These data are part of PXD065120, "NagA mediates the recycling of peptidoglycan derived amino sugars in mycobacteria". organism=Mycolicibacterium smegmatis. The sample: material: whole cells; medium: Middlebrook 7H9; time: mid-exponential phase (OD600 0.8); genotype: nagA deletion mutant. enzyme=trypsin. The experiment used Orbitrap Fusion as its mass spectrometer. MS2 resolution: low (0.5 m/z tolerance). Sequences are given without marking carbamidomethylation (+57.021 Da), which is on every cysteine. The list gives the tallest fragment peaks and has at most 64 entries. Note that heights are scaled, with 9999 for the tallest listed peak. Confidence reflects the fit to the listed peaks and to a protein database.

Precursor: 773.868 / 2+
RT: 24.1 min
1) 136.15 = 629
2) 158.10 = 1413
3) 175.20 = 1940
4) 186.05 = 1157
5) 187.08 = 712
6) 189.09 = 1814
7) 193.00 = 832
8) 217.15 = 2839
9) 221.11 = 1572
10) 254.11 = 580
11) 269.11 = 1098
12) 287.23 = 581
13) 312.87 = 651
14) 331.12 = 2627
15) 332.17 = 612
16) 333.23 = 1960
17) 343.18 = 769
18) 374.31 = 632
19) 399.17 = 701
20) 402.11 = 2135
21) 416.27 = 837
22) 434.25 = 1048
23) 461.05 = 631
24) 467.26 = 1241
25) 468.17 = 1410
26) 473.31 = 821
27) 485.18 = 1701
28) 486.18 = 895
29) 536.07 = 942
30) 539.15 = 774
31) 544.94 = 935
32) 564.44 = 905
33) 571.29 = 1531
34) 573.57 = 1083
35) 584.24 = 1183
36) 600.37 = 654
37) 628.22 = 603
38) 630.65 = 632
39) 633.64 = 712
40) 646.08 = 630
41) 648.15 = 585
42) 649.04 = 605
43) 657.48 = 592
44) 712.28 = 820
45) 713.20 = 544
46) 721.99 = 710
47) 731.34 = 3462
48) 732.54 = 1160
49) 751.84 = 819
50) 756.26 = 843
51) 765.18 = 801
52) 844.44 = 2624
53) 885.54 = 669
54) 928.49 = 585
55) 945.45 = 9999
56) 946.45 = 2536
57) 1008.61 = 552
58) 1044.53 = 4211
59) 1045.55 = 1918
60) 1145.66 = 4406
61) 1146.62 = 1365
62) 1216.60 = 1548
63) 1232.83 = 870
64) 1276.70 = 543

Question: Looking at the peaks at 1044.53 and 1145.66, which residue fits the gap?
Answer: Taking the difference yields 101.13, in agreement with threonine (T), residue mass 101.05.

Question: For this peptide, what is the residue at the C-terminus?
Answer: Arginine [R].

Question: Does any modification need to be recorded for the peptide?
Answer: Negative.

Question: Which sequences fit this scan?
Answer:
  SENATVTLCHTGTR | 0.99

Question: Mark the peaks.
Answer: y1-NH3 (158.10), y1 (175.20), a2 (189.09), b2 (217.15), b3 (331.12), y3 (333.23), a4 (374.31), b4 (402.11), y4-H2O (416.27), y4 (434.25), y8^2 (473.31), b5-H2O (485.18), y10-H2O^2 (564.44), y5 (571.29), y10^2 (573.57), b6-H2O (584.24), y6 (731.34), precursor-H2O^2 (765.18), y7 (844.44), y8-NH3 (928.49), y8 (945.45), y8 13C (946.45), y9 (1044.53), y9 13C (1045.55), y10 (1145.66), y10 13C (1146.62), y11 (1216.60)

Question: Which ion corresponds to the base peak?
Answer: Peak at m/z 945.45, assigned y8: the last 8 residues (TLCHTGTR), charge 1+.

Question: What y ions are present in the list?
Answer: y1, y3, y4, y5, y6, y7, y8, y9, y10 and y11.

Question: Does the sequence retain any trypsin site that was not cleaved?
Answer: Count: 0.

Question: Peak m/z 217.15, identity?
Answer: The signal at m/z 217.15 corresponds to b2, namely the first 2 residues (SE), charge 1+.